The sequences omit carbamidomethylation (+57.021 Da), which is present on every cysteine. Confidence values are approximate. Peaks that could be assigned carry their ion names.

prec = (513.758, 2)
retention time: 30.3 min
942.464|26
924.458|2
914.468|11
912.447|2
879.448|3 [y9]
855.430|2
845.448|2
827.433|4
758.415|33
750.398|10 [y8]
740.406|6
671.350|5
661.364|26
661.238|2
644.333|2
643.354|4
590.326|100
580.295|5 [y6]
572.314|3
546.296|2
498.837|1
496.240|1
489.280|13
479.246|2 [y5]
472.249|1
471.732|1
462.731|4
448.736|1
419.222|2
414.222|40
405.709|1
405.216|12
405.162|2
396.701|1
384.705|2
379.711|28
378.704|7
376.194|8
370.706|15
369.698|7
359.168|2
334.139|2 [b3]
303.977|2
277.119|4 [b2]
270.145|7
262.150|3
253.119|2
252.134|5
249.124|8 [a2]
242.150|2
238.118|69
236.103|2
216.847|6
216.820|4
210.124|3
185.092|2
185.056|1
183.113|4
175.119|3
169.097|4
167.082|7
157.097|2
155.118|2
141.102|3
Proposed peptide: FEGITASSSK
Assignment confidence: 90%
Modified residues: none | Theoretical neutral mass: 1025.5029 Da | Matched intensity: 6% | Protein match: Uncharacterized protein KIAA1143 homolog (wu:fa20b03, F1Q4N6) | Organism: Danio rerio | Observed mass: 1025.501 Da

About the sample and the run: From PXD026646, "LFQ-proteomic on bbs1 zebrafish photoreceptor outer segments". The sample was prepared from Danio rerio. The sample: material: photoreceptor outer segments (retina); genotype: wild type sibling; time: adult, 5 months; extract: sucrose gradient enriched outer segments. Protease for the digest: trypsin. Peptides were fragmented with HCD and the spectra were recorded on Q Exactive HF.